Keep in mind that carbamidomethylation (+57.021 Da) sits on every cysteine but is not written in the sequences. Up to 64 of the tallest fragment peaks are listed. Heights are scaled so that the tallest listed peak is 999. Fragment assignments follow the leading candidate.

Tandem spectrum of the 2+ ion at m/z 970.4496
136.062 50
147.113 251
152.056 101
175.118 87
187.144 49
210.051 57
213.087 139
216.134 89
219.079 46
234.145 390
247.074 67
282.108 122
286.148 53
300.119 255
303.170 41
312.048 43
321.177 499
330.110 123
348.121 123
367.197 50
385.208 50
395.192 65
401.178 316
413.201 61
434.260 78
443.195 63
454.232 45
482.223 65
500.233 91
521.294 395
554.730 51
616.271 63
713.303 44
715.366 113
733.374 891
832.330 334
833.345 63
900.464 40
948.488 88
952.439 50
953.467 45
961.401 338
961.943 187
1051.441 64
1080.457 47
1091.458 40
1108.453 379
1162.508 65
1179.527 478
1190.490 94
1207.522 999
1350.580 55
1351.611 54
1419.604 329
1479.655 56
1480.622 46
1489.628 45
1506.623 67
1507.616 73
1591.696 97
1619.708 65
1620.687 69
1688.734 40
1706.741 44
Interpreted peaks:
147.113  y1 +K
234.145  y2 +S
321.177  y3 +S
434.260  y4 +L
521.294  y5 +S
733.374  y7 +PD
286.148  b2 +RE
401.178  b3 +D
616.271  b5 +SQ
832.330  b7 +TD
1108.453  b9 +EF
554.730  b9²⁺
1207.522  b10 +V
1419.604  b12 +PD
1506.623  b13 +S
1619.708  b14 +L
1706.741  b15 +S
216.134  y2-H2O
303.170  y3-H2O
715.366  y7-H2O
1190.490  b10-NH3
1489.628  b13-NH3
1688.734  b15-H2O
1080.457  a9
1179.527  a10
961.943  parent-NH3²⁺
213.087  internal PD
282.108  internal PDS-H2O
300.119  internal PDS
413.201  internal PDSL
500.233  internal PDSLS
1507.616  b13 isotope
Match: REDSQTDEFVPDSLSSK
Certainty: very strong, 99%
Calculated mass: 1938.8807 Da | Precursor mass error: +2.0 ppm | Intensity explained: 76% | Bonds covered: 11 of 16 | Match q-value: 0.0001

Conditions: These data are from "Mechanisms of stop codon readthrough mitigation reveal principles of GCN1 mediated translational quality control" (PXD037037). The study covers Caenorhabditis elegans and Homo sapiens. Digested with trypsin. Instrument: Q Exactive HF (fragmentation by HCD).